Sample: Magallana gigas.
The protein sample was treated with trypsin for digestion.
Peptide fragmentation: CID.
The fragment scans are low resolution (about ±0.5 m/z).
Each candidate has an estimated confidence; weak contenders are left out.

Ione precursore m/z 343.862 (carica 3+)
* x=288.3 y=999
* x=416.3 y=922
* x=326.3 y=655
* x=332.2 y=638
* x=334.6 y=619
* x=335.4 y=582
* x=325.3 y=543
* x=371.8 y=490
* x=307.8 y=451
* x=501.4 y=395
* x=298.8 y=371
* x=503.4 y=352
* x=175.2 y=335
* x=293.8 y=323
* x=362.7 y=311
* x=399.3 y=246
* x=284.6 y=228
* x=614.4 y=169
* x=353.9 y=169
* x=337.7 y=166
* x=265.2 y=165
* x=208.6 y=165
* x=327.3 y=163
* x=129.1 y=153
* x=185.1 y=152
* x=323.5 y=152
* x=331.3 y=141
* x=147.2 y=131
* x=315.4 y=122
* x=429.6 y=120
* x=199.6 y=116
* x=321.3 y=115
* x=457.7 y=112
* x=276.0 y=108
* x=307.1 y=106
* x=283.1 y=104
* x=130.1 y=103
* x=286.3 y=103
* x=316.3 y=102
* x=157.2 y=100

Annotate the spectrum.
157.2 = y1-H2O | 175.2 = y1 | 265.2 = y4²⁺ | 288.3 = y2 | 307.8 = b6²⁺ | 371.8 = b7²⁺ | 399.3 = y3-NH3 | 416.3 = y3 | 429.6 = y7²⁺ | 457.7 = y8²⁺ | 501.4 = b5 | 614.4 = b6

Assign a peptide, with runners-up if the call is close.
DGKAELQIR, 0.99

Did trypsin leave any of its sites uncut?
1, after K3.